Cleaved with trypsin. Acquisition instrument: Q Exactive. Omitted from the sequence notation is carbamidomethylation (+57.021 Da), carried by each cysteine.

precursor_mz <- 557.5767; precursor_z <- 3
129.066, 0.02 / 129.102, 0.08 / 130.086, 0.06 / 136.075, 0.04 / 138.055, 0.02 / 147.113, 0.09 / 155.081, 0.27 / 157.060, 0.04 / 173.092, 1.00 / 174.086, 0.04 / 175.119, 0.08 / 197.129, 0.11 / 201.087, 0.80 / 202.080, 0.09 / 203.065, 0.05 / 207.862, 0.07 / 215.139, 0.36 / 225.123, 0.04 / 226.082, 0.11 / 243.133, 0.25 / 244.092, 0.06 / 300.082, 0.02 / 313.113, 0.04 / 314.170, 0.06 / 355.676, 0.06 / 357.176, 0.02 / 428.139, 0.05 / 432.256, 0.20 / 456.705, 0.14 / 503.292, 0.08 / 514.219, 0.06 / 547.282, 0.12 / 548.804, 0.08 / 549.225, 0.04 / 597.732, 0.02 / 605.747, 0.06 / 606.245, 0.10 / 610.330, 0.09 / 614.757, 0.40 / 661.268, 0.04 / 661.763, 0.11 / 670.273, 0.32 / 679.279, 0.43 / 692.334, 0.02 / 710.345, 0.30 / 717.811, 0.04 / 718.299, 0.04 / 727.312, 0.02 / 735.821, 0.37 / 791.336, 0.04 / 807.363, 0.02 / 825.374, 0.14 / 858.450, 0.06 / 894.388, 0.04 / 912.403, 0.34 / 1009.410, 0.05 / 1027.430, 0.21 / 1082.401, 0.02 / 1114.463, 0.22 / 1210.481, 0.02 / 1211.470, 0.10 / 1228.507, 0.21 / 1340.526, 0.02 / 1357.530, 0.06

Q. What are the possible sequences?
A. AEIENSDSDYDREK
Posterior probability: 99%

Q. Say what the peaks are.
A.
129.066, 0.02 ? / 129.102, 0.08 y1-H2O / 130.086, 0.06 y1-NH3 / 136.075, 0.04 Y immonium / 138.055, 0.02 ? / 147.113, 0.09 y1 / 155.081, 0.27 ? / 157.060, 0.04 ? / 173.092, 1.00 a2 / 174.086, 0.04 int. NS-CO / 175.119, 0.08 ? / 197.129, 0.11 ? / 201.087, 0.80 b2 / 202.080, 0.09 int. NS / 203.065, 0.05 int. SD / 207.862, 0.07 ? / 215.139, 0.36 int. EI-CO / 225.123, 0.04 int. EI-H2O / 226.082, 0.11 int. EN-H2O / 243.133, 0.25 int. EI / 244.092, 0.06 int. EN / 300.082, 0.02 ? / 313.113, 0.04 ? / 314.170, 0.06 b3 / 355.676, 0.06 y5++ / 357.176, 0.02 int. IEN / 428.139, 0.05 ? / 432.256, 0.20 y3 / 456.705, 0.14 y7++ / 503.292, 0.08 ? / 514.219, 0.06 y8++ / 547.282, 0.12 y4 / 548.804, 0.08 ? / 549.225, 0.04 y9-NH3++ / 597.732, 0.02 ? / 605.747, 0.06 y10-H2O++ / 606.245, 0.10 y10-NH3++ / 610.330, 0.09 ? / 614.757, 0.40 y10++ / 661.268, 0.04 ? / 661.763, 0.11 ? / 670.273, 0.32 y11-H2O++ / 679.279, 0.43 y11++ / 692.334, 0.02 y5-H2O / 710.345, 0.30 y5 / 717.811, 0.04 ? / 718.299, 0.04 ? / 727.312, 0.02 y12-NH3++ / 735.821, 0.37 y12++ / 791.336, 0.04 y13-H2O++ / 807.363, 0.02 y6-H2O / 825.374, 0.14 y6 / 858.450, 0.06 ? / 894.388, 0.04 y7-H2O / 912.403, 0.34 y7 / 1009.410, 0.05 ? / 1027.430, 0.21 y8 / 1082.401, 0.02 ? / 1114.463, 0.22 y9 / 1210.481, 0.02 ? / 1211.470, 0.10 y10-NH3 / 1228.507, 0.21 y10 / 1340.526, 0.02 y11-NH3 / 1357.530, 0.06 ?

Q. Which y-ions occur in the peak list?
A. y1, y3, y4, y5, y6, y7, y8, y9, y10, y11 and y12.

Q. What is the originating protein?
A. Chaperonin GroEL (groEL, A0A9R0UDX7), residues 349 to 362.

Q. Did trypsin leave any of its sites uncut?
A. 1 in total, after R12.